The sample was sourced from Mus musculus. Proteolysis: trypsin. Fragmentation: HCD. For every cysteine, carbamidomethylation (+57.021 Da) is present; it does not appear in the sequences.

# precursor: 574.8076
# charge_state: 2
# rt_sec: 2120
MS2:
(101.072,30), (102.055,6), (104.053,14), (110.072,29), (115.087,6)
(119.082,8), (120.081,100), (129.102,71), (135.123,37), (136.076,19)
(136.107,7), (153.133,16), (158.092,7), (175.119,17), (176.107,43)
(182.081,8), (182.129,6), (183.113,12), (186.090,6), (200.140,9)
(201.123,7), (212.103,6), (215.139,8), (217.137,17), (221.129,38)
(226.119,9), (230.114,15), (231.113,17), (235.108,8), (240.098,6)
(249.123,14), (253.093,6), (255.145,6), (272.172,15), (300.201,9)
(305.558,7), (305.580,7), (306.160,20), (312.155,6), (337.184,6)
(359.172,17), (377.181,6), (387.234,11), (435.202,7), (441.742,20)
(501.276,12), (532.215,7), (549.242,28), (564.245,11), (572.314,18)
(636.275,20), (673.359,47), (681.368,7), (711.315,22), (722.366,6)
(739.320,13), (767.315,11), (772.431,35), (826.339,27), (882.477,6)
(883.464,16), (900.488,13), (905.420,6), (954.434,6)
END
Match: FTQVTANSFK[Label:13C(6)] (99%)
Formula: C46[13C]6H79N13O16; Bonds covered: 8 of 9; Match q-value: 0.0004; Precursor neutral mass: 1147.601 Da; Order not shown by the fragments: F1-T2
Ions assigned: 101.07 -> imm(Q) | 120.08 -> imm(F) | 135.12 -> y1-H2O | 136.11 -> y1-NH3 | 153.13 -> y1 | 221.13 -> a2 | 231.11 -> b2-H2O | 249.12 -> b2 | 300.20 -> y2 | 337.18 -> y6²⁺ | 359.17 -> b3-H2O | 377.18 -> b3 | 387.23 -> y3 | 441.74 -> y8-H2O²⁺ | 501.28 -> y4 | 572.31 -> y5 | 673.36 -> y6 | 772.43 -> y7 | 882.48 -> y8-H2O | 883.46 -> y8-NH3 | 900.49 -> y8